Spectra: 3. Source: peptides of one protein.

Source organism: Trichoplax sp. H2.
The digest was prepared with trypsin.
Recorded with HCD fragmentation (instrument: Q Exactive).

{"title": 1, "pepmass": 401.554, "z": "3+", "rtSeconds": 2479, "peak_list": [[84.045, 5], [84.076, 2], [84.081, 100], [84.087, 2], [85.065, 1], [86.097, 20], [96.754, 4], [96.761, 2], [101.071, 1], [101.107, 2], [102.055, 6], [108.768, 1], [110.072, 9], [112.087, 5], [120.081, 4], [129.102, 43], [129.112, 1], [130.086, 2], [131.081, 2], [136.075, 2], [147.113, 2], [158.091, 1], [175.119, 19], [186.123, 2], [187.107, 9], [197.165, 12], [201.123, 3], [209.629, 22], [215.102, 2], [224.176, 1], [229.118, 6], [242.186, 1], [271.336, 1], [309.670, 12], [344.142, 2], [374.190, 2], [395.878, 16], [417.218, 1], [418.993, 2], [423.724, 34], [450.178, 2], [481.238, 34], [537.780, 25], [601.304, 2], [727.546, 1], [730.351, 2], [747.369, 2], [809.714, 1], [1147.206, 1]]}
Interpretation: KIDVEAESRR (prob. 99%)
Assigned peaks:
| m/z | ion |
|---|---|
| 84.045 | imm. E-18 |
| 84.081 | imm. K-17 |
| 86.097 | imm. L/I |
| 101.107 | a1 |
| 102.055 | imm. E |
| 112.087 | imm. R-17 |
| 129.112 | imm. R |
| 158.091 | y1-17 |
| 175.119 | y1 |
| 187.107 | internal-DV-28 |
| 201.123 | internal-ID-28 |
| 209.629 | y3(2+) |
| 215.102 | internal-DV |
| 224.176 | b2-18 |
| 229.118 | internal-ID |
| 242.186 | b2 |
| 309.670 | y5(2+) |
| 374.190 | y6(2+) |
| 395.878 | parent-17(3+) |
| 423.724 | y7(2+) |
| 481.238 | y8(2+) |
| 537.780 | y9(2+) |
| 601.304 | y5-17 |
| 730.351 | y6-17 |
| 747.369 | y6 |

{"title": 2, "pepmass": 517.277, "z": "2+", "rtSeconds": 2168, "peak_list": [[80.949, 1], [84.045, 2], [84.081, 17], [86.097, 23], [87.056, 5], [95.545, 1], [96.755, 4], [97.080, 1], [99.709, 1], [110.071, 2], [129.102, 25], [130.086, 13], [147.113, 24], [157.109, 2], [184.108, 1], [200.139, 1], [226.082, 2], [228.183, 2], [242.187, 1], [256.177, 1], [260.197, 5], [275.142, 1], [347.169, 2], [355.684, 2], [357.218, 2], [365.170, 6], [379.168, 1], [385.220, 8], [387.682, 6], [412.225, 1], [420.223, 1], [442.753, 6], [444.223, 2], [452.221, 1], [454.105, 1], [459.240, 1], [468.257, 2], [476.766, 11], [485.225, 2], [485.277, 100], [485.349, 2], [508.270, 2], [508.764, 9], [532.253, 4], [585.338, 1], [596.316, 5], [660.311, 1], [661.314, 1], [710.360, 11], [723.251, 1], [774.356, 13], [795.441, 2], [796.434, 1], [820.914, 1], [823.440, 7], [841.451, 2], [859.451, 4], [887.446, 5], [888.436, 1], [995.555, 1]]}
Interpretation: RVEM[Oxidation]QNLK (prob. 99%)
Assigned peaks:
| m/z | ion |
|---|---|
| 84.045 | imm. E-18 |
| 84.081 | imm. K-17 |
| 86.097 | imm. L/I |
| 87.056 | imm. N |
| 129.102 | y1-18 |
| 130.086 | y1-17 |
| 147.113 | y1 |
| 228.183 | a2 |
| 242.187 | y2-18 |
| 256.177 | b2 |
| 260.197 | y2 |
| 379.168 | b6-17(2+) |
| 385.220 | b3 |
| 387.682 | b6(2+) |
| 444.223 | b7(2+) |
| 468.257 | b4-64 |
| 485.277 | y4-17 |
| 508.270 | parent-18(2+) |
| 508.764 | parent-17(2+) |
| 532.253 | b4 |
| 585.338 | y5-64 |
| 596.316 | b5-64 |
| 660.311 | b5 |
| 710.360 | b6-64 |
| 774.356 | b6 |
| 823.440 | b7-64 |
| 859.451 | a7 |
| 887.446 | b7 |

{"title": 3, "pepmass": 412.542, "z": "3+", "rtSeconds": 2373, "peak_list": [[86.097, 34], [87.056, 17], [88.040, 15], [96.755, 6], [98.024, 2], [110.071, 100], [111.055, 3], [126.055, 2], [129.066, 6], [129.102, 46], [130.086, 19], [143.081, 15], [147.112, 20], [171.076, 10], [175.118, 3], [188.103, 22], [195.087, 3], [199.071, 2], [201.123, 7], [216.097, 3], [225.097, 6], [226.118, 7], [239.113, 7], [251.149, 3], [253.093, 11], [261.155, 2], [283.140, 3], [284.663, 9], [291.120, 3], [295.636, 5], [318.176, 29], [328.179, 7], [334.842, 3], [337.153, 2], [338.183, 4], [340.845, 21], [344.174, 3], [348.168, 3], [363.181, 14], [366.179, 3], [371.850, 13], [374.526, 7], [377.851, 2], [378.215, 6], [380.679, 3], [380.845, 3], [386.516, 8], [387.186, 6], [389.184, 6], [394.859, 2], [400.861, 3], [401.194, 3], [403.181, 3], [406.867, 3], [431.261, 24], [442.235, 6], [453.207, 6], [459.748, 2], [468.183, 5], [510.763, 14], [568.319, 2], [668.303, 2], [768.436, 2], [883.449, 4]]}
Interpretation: NTHDISHLGNK (prob. 99%)
Assigned peaks:
| m/z | ion |
|---|---|
| 86.097 | imm. L/I |
| 87.056 | a1 |
| 88.040 | imm. D |
| 110.071 | imm. H |
| 129.102 | y1-18 |
| 130.086 | y1-17 |
| 147.112 | y1 |
| 188.103 | a2 |
| 199.071 | b2-17 |
| 201.123 | internal-IS |
| 216.097 | b2 |
| 225.097 | internal-SH |
| 239.113 | internal-TH |
| 251.149 | internal-HL |
| 253.093 | internal-HD |
| 261.155 | y2 |
| 284.663 | y5(2+) |
| 318.176 | y3 |
| 328.179 | y6(2+) |
| 338.183 | internal-ISH |
| 340.845 | y9(3+) |
| 366.179 | internal-HDI |
| 374.526 | y10(3+) |
| 403.181 | b7(2+) |
| 406.867 | parent-17(3+) |
| 431.261 | y4 |
| 442.235 | y8(2+) |
| 453.207 | internal-HDIS |
| 468.183 | b4 |
| 510.763 | y9(2+) |
| 568.319 | y5 |
| 668.303 | b6 |
| 768.436 | y7 |

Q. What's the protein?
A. Myb-like domain-containing protein (TRIADDRAFT_51630, B3RK55, Trichoplax adhaerens).

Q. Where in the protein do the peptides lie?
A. NTHDISHLGNK (155-165), KIDVEAESRR (186-195), RVEMQNLK (195-202).

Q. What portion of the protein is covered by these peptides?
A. They account for 28 of the protein's 243 residues (12%).